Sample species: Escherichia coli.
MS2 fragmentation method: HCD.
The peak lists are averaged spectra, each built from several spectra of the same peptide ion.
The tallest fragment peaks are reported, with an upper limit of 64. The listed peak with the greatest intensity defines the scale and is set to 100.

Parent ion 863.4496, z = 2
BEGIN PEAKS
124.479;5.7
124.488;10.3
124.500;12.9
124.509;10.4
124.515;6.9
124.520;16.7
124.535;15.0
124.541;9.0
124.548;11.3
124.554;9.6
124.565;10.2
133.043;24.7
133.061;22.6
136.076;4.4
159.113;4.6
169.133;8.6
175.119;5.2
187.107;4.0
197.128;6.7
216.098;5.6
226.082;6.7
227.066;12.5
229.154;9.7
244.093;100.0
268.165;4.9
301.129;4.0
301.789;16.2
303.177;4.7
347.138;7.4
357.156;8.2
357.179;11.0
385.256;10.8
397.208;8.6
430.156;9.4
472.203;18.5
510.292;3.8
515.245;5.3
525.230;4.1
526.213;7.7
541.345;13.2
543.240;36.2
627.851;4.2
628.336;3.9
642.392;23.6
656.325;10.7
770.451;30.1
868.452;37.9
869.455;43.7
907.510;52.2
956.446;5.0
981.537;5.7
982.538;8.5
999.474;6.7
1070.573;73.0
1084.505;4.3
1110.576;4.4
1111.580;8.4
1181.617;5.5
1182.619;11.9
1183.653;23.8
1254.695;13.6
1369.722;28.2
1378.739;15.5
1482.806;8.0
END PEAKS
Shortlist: {"DQIDAIYHQTGVRPL": "very high"}
Elemental formula: C76H120N22O24
Cleavages seen: 11 of 14
Order not shown by the fragments: D1-Q2, G11-V12, P14-L15
Marked peaks:
imm(Y): 136.076
a2: 216.098
b2-H2O: 226.082
b2-NH3: 227.066
y2: 229.154
b2: 244.093
int(YH): 301.129
b3: 357.179
y3: 385.256
b4: 472.203
a5: 515.245
b5-H2O: 525.230
b5-NH3: 526.213
y5: 541.345
b5: 543.240
y11 2+: 627.851
a6: 628.336
y6: 642.392
b6: 656.325
y7: 770.451
y8: 907.510
b8: 956.446
y9: 1070.573
b9: 1084.505
y10: 1183.653
y11: 1254.695
y12: 1369.722
y13: 1482.806